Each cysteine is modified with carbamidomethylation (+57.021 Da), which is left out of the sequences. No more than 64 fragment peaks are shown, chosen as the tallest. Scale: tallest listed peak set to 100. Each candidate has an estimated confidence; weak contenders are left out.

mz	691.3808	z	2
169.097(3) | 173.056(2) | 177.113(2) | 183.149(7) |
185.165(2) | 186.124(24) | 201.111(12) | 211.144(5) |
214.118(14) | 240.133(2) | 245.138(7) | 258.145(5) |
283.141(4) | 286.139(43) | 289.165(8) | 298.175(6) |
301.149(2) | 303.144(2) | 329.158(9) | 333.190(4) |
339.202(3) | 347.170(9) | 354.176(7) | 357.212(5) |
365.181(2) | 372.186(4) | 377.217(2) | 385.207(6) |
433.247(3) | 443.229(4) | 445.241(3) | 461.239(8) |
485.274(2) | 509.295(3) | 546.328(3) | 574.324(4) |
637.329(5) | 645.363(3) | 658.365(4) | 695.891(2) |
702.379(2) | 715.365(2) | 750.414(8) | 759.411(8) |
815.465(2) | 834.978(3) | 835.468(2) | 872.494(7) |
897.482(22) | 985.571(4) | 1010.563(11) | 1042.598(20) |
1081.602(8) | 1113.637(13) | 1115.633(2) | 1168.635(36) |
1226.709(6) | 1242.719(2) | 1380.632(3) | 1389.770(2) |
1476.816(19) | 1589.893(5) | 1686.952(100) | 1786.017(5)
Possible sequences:
1) NVSAIFIDLFSR (99%)
Elemental formula: C64H100N16O18
Calculated mass: 1380.7402 Da
Precursor mass error: +5.0 ppm
Bonds covered: 6 of 11
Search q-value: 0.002
Precursor neutral mass: 1380.747 Da
Peaks accounted for:
y5+: 637.329
y6+: 750.414
y7+: 897.482
y8+: 1010.563
y9+: 1081.602
y10+: 1168.635
b2+: 214.118
b3+: 301.149
b4+: 372.186
b5+: 485.274
b3-H2O+: 283.141
b4-H2O+: 354.176
a2+: 186.124
internal-VSA-H2O: 240.133
internal-VSA: 258.145

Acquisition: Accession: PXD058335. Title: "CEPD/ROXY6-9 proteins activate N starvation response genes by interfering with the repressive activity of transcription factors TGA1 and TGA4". Organism of origin: Arabidopsis thaliana. Conditions of this sample: strain: Col-0; material: root; treatment: biotin 150 µM, 1 h; extract: streptavidin pull-down of biotinylated proteins. The enzyme used for digestion was trypsin. These spectra were measured on Q Exactive HF. The software merged each recognised isotope cluster into one peak at charge 1.